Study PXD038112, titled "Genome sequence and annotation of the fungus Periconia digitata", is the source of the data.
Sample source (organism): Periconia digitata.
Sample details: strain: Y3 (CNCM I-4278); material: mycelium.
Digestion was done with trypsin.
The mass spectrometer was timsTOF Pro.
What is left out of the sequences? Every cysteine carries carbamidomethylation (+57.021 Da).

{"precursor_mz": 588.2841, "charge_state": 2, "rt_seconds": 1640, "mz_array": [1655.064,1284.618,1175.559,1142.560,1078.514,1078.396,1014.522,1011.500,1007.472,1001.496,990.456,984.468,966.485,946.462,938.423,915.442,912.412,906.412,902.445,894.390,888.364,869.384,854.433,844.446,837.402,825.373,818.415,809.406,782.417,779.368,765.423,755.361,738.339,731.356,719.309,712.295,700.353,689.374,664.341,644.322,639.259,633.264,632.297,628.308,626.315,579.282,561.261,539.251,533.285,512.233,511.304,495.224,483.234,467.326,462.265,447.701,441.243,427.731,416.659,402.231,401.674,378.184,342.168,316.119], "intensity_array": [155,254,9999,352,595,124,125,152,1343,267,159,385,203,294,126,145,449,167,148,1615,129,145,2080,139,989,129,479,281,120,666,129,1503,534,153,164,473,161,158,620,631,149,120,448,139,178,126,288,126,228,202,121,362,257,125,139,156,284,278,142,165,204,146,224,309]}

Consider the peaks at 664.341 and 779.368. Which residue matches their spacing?
The spacing comes out at 115.027. That corresponds to aspartate (D), residue mass 115.027.

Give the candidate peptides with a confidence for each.
PALDDMASSLR
Match probability: 99%

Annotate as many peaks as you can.
462.265 y4
664.341 y6
779.368 y7
894.390 y8
447.701 y8++
1007.472 y9
1078.514 y10
512.233 b5
888.364 b9
990.456 y9-NH3
579.282 p-H2O++
1175.559 p

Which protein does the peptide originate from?
Nitroreductase domain-containing protein (PDIGIT_LOCUS3189, A0A9W4U8K8), residues 53 to 63.

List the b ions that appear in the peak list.
b5 and b9.